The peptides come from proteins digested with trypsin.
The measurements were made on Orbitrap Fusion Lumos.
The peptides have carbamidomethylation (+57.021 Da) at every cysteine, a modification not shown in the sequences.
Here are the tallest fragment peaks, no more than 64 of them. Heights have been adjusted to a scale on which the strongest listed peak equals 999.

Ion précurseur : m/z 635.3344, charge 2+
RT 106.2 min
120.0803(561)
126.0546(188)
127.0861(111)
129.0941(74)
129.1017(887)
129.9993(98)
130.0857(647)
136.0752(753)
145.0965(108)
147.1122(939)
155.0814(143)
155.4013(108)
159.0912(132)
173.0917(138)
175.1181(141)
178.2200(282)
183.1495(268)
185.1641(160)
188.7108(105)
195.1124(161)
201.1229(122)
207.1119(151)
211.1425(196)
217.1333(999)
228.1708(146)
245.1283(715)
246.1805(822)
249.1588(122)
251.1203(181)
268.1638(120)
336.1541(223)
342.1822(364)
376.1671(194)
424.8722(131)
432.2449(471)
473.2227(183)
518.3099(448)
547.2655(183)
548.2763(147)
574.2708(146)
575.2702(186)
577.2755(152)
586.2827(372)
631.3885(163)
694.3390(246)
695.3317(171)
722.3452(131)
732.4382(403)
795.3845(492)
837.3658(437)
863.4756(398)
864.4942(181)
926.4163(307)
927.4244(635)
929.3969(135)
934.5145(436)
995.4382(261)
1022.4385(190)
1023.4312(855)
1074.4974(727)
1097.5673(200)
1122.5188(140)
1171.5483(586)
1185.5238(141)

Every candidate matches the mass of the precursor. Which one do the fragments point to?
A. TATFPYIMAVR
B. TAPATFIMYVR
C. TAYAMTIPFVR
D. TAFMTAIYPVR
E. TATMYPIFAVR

C fits best. Matched b and y ions per candidate: 3 for A, 3 for B, 10 for C, 3 for D and 3 for E.

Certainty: 99%
Peak labels:
136.08,Y immonium
120.08,F immonium
432.24,y7(2+)
518.31,y4
934.51,y8
732.44,y6
863.48,y7
336.15,b3
1097.57,y9
631.39,y5
155.08,b2-H2O
175.12,y1
173.09,b2
145.10,a2